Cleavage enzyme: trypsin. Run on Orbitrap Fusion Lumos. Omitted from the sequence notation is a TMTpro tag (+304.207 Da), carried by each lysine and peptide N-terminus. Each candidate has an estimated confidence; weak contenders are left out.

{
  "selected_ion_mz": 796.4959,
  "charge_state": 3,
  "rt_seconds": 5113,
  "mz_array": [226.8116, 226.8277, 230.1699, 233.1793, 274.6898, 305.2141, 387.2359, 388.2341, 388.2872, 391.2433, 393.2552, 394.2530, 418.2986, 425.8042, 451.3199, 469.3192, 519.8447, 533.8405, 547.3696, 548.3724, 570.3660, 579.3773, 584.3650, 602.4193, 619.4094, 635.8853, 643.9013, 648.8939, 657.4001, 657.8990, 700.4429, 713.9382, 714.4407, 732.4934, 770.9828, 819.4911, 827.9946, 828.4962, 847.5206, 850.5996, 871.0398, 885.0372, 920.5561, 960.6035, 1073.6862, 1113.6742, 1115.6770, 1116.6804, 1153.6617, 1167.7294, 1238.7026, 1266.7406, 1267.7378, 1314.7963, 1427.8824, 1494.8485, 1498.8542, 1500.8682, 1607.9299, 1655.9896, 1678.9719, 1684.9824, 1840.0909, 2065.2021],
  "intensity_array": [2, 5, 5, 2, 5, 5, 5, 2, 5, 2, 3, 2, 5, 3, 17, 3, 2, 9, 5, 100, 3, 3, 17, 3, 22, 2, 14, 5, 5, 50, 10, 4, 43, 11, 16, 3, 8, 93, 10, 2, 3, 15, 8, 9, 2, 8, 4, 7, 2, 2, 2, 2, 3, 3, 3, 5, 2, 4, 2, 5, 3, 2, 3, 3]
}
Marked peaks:
| m/z | ion |
|---|---|
| 451.3199 | y1 +K |
| 548.3724 | y2 +P |
| 274.6898 | y2(2+) |
| 619.4094 | y3 +A |
| 732.4934 | y4 +L |
| 847.5206 | y5 +D |
| 960.6035 | y6 +L |
| 1073.6862 | y7 +I |
| 657.4001 | y12(3+) |
| 418.2986 | b1 +L |
| 850.5996 | b2 +K |
| 425.8042 | b2(2+) |
| 469.3192 | b3(2+) +S |
| 533.8405 | b4(2+) +E |
| 1167.7294 | b5 +T |
| 584.3650 | b5(2+) |
| 1314.7963 | b6 +F |
| 657.8990 | b6(2+) |
| 1427.8824 | b7 +I |
| 714.4407 | b7(2+) |
| 770.9828 | b8(2+) +L |
| 1655.9896 | b9 +D |
| 828.4962 | b9(2+) |
| 885.0372 | b10(2+) +L |
| 1840.0909 | b11 +A |
| 920.5561 | b11(2+) |
| 648.8939 | b6-H2O(2+) |
| 819.4911 | b9-H2O(2+) |
| 305.2141 | tag ion |
Call: LKSETFILDLAPK [high]
PTMs: only the fixed ones | Formula: C93[13C]21H190N18[15N]6O29 | Monoisotopic mass: 2386.4657 Da | Precursor mass error: +0.1 ppm | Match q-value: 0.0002 | Stretches of unproven order: none